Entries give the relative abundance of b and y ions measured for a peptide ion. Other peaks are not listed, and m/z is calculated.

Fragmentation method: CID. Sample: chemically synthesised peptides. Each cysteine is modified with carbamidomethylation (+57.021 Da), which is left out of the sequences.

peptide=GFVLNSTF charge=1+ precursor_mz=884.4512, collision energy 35
267.134, int 9 y2
304.166, int 64 b3
354.166, int 23 y3
417.250, int 65 b4
468.209, int 164 y4
531.293, int 204 b5
581.293, int 506 y5
618.325, int 316 b6
680.361, int 192 y6
719.372, int 1000 b7
827.430, int 33 y7

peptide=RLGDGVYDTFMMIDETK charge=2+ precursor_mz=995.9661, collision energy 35
327.214, int 29 b3
377.203, int 106 y3
442.241, int 875 b4
489.238, int 60 b9^2
492.230, int 251 y4
499.262, int 41 b5
558.259, int 78 y9^2
562.772, int 68 b10^2
598.331, int 114 b6
605.314, int 159 y5
615.773, int 28 y10^2
628.292, int 100 b11^2
693.813, int 189 b12^2
697.304, int 71 y11^2
736.355, int 294 y6
750.355, int 79 b13^2
761.394, int 149 b7
775.349, int 23 y13^2
807.868, int 73 b14^2
832.863, int 46 y14^2
861.373, int 259 y15^2
867.395, int 170 y7
872.389, int 18 b15^2
876.421, int 997 b8
917.916, int 45 y16^2
922.913, int 1000 b16^2
977.469, int 230 b9
1014.463, int 64 y8
1115.511, int 619 y9
1124.537, int 292 b10
1230.538, int 79 y10
1255.578, int 472 b11
1386.618, int 386 b12
1393.601, int 71 y11
1492.670, int 9 y12
1499.702, int 449 b13
1549.691, int 747 y13
1614.729, int 444 b14
1664.718, int 9 y14
1721.740, int 27 y15
1743.772, int 353 b15
1834.824, int 22 y16
1844.819, int 80 b16

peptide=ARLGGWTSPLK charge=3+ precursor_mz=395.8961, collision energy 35
147.113, int 11 y1
171.118, int 4 b3^2
179.128, int 3 y3^2
199.629, int 4 b4^2
222.644, int 23 y4^2
228.140, int 14 b5^2
228.146, int 14 b2
260.197, int 3 y2
273.168, int 74 y5^2
321.180, int 221 b6^2
341.230, int 14 b3
357.250, int 105 y3
366.208, int 34 y6^2
371.703, int 161 b7^2
394.719, int 1 y7^2
398.251, int 2 b4
415.219, int 33 b8^2
423.229, int 2 y8^2
444.282, int 126 y4
455.272, int 29 b5
463.746, int 11 b9^2
479.771, int 17 y9^2
520.288, int 1000 b10^2
545.329, int 161 y5
641.352, int 50 b6
731.409, int 2 y6
742.399, int 8 b7
788.430, int 1 y7
829.432, int 1 b8
926.484, int 1 b9

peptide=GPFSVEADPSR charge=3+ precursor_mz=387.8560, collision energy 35
155.081, int 70 b2
175.119, int 47 y1
180.106, int 2 y3^2
237.619, int 1 y4^2
262.151, int 2 y2
273.138, int 9 y5^2
302.150, int 29 b3
337.659, int 25 y6^2
359.204, int 26 y3
387.193, int 1 y7^2
389.182, int 1 b4
430.709, int 340 y8^2
474.231, int 11 y4
488.250, int 10 b5
504.243, int 1000 y9^2
545.268, int 10 y5
552.770, int 7 y10^2
617.293, int 2 b6
674.310, int 23 y6
688.330, int 1 b7
773.379, int 3 y7
803.357, int 3 b8
860.411, int 1 y8

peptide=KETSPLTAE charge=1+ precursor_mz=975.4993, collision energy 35
320.145, int 22 y3
359.193, int 38 b3
433.229, int 7 y4
446.225, int 71 b4
530.282, int 660 y5
543.277, int 18 b5
617.314, int 123 y6
656.361, int 268 b6
718.362, int 47 y7
757.409, int 472 b7
828.446, int 1000 b8
847.404, int 54 y8

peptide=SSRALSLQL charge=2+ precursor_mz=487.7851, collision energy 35
175.071, int 2 b2
260.160, int 119 y2
301.666, int 4 b6^2
331.172, int 27 b3
358.208, int 51 b7^2
373.245, int 44 y3
400.753, int 5 y7^2
402.210, int 13 b4
422.238, int 1000 b8^2
444.269, int 10 y8^2
460.277, int 155 y4
515.294, int 249 b5
573.361, int 11 y5
602.326, int 81 b6
644.398, int 18 y6
715.410, int 289 b7
800.499, int 9 y7
843.468, int 138 b8

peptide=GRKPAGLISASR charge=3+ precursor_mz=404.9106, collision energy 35
167.098, int 1 y3^2
175.119, int 23 y1
210.614, int 7 y4^2
214.130, int 26 b2
220.142, int 2 b4^2
255.661, int 31 b5^2
262.151, int 45 y2
267.156, int 58 y5^2
284.172, int 33 b6^2
323.698, int 8 y6^2
333.188, int 165 y3
340.714, int 563 b7^2
342.225, int 55 b3
352.208, int 3 y7^2
397.256, int 545 b8^2
420.220, int 1000 y4
436.253, int 14 y9^2
439.278, int 3 b4
440.772, int 63 b9^2
476.290, int 25 b10^2
500.301, int 7 y10^2
510.315, int 74 b5
519.806, int 6 b11^2
533.304, int 434 y5
567.336, int 60 b6
578.352, int 1 y11^2
646.388, int 24 y6
680.420, int 137 b7
703.410, int 36 y7
774.447, int 4 y8
793.504, int 8 b8
871.500, int 1 y9
880.536, int 1 b9
999.595, int 1 y10

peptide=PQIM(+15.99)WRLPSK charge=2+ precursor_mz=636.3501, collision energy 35
226.119, int 416 b2
234.145, int 62 y2
331.198, int 427 y3
339.203, int 188 b3
414.713, int 166 b6^2
444.282, int 157 y4
467.252, int 27 y7^2
471.255, int 201 b7^2
486.238, int 192 b4
519.781, int 170 b8^2
523.794, int 295 y8^2
563.297, int 465 b9^2
587.824, int 1000 y9^2
600.383, int 406 y5
672.317, int 191 b5
786.462, int 564 y6
828.419, int 283 b6
933.497, int 352 y7
941.503, int 605 b7
1038.555, int 56 b8
1046.582, int 674 y8
1125.587, int 320 b9
1174.640, int 45 y9

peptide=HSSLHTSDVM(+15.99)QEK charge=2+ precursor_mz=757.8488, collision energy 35
225.098, int 137 b2
276.155, int 41 y2
312.130, int 23 b3
404.214, int 30 y3
425.214, int 204 b4
482.728, int 41 b9^2
545.745, int 116 y9^2
551.249, int 214 y4
556.245, int 57 b10^2
562.273, int 562 b5
645.803, int 202 y11^2
650.318, int 1000 y5
663.321, int 339 b6
684.796, int 505 b12^2
689.319, int 945 y12^2
765.345, int 38 y6
852.377, int 337 y7
865.380, int 802 b8
953.424, int 700 y8
964.448, int 186 b9
1090.483, int 567 y9
1111.484, int 218 b10
1239.542, int 152 b11
1290.599, int 542 y11
1368.585, int 42 b12
1377.631, int 17 y12

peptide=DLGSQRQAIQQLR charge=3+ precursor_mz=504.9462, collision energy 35
175.119, int 11 y1
208.634, int 1 y3^2
229.118, int 131 b2
272.664, int 13 y4^2
286.140, int 15 b3
288.203, int 21 y2
329.169, int 36 b6^2
329.206, int 36 y5^2
364.724, int 6 y6^2
373.172, int 19 b4
393.199, int 17 b7^2
416.262, int 48 y3
428.717, int 223 b8^2
428.754, int 223 y7^2
485.259, int 244 b9^2
506.804, int 1 y8^2
544.320, int 250 y4
549.289, int 33 b10^2
570.833, int 96 y9^2
613.318, int 31 b11^2
614.349, int 79 y10^2
642.860, int 1000 y11^2
657.331, int 84 b6
657.404, int 84 y5
669.860, int 10 b12^2
699.402, int 1 y12^2
728.441, int 21 y6
785.390, int 5 b7
856.427, int 41 b8
856.500, int 41 y7
969.511, int 7 b9
1097.570, int 1 b10
1338.712, int 1 b12

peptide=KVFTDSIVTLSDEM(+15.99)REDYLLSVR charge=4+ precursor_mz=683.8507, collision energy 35
228.171, int 12 b2
237.655, int 6 y4^2
238.647, int 2 b4^2
274.187, int 52 y2
294.197, int 34 y5^2
296.160, int 17 b5^2
361.219, int 246 y3
375.239, int 36 b3
384.212, int 7 y9^3
396.219, int 57 b7^2
433.224, int 20 y10^3
433.243, int 20 y7^2
445.753, int 83 b8^2
474.303, int 553 y4
476.238, int 67 y11^3
476.287, int 67 b4
496.277, int 127 b9^2
497.764, int 64 y8^2
514.580, int 51 y12^3
543.591, int 151 y13^3
552.819, int 99 b10^2
575.814, int 136 y9^2
580.294, int 74 b15^3
581.286, int 150 y14^3
587.388, int 293 y5
591.314, int 144 b5
596.335, int 216 b11^2
623.308, int 117 b16^3
647.991, int 316 y16^3
649.332, int 320 y10^2
653.848, int 135 b12^2
661.651, int 349 b17^3
713.853, int 268 y11^2
714.696, int 152 y18^3
716.005, int 551 b18^3
718.369, int 61 b13^2
750.451, int 150 y6
753.700, int 552 b19^3
771.367, int 344 y12^2
791.395, int 652 b20^3
791.430, int 652 b7
791.887, int 652 b14^2
814.883, int 1000 y13^2
835.744, int 89 y21^3
853.428, int 58 b22^3
865.478, int 70 y7
868.767, int 160 y22^3
869.938, int 194 b15^2
871.425, int 253 y14^2
890.498, int 139 b8
921.949, int 446 y15^2
934.459, int 59 b16^2
971.483, int 95 y16^2
991.546, int 251 b9
991.972, int 251 b17^2
994.520, int 34 y8
1071.541, int 5 y18^2
1073.504, int 487 b18^2
1104.630, int 25 b10
1130.046, int 179 b19^2
1150.621, int 12 y9
1179.578, int 1 y20^2
1186.588, int 2 b20^2
1191.662, int 4 b11
1230.104, int 1 b21^2
1297.657, int 1 y10
1306.689, int 4 b12
1541.726, int 2 y12
1582.767, int 1 b14
1628.758, int 4 y13

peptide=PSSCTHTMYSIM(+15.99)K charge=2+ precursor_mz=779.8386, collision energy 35
272.124, int 60 b3
294.148, int 214 y2
386.158, int 108 b7^2
407.232, int 160 y3
432.155, int 689 b4
445.212, int 22 y7^2
494.264, int 404 y4
533.202, int 99 b5
533.210, int 99 b9^2
564.265, int 93 y9^2
576.726, int 100 b10^2
633.268, int 342 b11^2
644.280, int 182 y10^2
657.328, int 627 y5
670.261, int 631 b6
687.796, int 1000 y11^2
706.786, int 490 b12^2
731.312, int 448 y12^2
788.368, int 149 y6
889.416, int 418 y7
902.349, int 343 b8
1026.475, int 504 y8
1065.413, int 510 b9
1127.522, int 669 y9
1152.445, int 227 b10
1265.529, int 359 b11
1287.553, int 70 y10
1374.585, int 116 y11
1412.564, int 137 b12
1461.617, int 54 y12

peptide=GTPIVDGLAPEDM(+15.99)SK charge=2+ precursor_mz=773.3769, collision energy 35
234.145, int 4 y2
256.129, int 8 b3
369.213, int 36 b4
381.180, int 27 y3
397.173, int 13 y7^2
453.715, int 3 y8^2
468.282, int 70 b5
482.226, int 9 y9^2
496.207, int 46 y4
539.740, int 10 y10^2
583.309, int 52 b6
589.274, int 15 y11^2
625.250, int 17 y5
640.330, int 29 b7
694.342, int 951 y13^2
722.303, int 1000 y6
744.866, int 31 y14^2
753.414, int 208 b8
793.340, int 556 y7
824.451, int 352 b9
906.424, int 63 y8
921.504, int 12 b10
963.445, int 213 y9
1050.547, int 36 b11
1078.472, int 256 y10
1165.573, int 18 b12
1177.541, int 146 y11
1290.625, int 7 y12
1312.609, int 10 b13
1387.677, int 7 y13
1399.641, int 39 b14